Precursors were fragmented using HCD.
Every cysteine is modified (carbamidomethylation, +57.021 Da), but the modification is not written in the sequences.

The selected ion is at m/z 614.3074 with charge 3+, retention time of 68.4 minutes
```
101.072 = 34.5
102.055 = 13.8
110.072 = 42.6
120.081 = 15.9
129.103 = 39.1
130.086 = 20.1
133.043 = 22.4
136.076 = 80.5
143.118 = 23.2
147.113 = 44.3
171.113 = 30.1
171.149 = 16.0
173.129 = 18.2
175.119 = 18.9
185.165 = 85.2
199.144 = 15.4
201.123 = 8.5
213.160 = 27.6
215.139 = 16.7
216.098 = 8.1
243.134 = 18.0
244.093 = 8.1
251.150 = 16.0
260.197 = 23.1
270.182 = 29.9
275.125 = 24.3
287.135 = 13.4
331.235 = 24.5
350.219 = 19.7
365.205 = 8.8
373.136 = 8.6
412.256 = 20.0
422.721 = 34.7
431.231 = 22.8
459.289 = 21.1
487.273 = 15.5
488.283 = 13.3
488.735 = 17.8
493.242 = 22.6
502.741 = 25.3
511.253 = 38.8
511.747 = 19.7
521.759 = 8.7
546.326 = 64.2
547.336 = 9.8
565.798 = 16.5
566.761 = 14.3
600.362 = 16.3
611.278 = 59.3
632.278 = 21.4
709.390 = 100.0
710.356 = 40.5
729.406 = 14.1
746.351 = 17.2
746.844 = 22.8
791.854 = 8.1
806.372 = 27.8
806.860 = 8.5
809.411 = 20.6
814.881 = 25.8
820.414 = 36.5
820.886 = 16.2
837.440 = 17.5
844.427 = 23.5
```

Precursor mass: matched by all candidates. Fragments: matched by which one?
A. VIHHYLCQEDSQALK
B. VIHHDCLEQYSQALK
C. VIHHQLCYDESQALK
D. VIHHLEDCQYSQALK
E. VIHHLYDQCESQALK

D, sequence VIHHLEDCQYSQALK. Matched b and y ions: 10 for A, 14 for B, 10 for C, 19 for D and 11 for E.

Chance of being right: 0.99
Annotated peaks: immonium Q at 101.072, immonium E at 102.055, immonium H at 110.072, y1-18 at 129.103, y1-17 at 130.086, immonium C(cam) at 133.043, immonium Y at 136.076, y1 at 147.113, a2 at 185.165, b2 at 213.160, int(LE-28) at 215.139, int(SQ) at 216.098, int(LE) at 243.134, int(IH) at 251.150, y2 at 260.197, int(HH) at 275.125, int(SQA) at 287.135, y3 at 331.235, b3 at 350.219, b6^2 at 365.205, b7^2 at 422.721, y4 at 459.289, b4 at 487.273, b8^2 at 502.741, y5 at 546.326, b9^2 at 566.761, b5 at 600.362, y6 at 709.390, b6 at 729.406, y12^2 at 746.351, b12-18^2 at 746.844, y13-17^2 at 806.372, y13^2 at 814.881, y7-17 at 820.414, y7 at 837.440, b7 at 844.427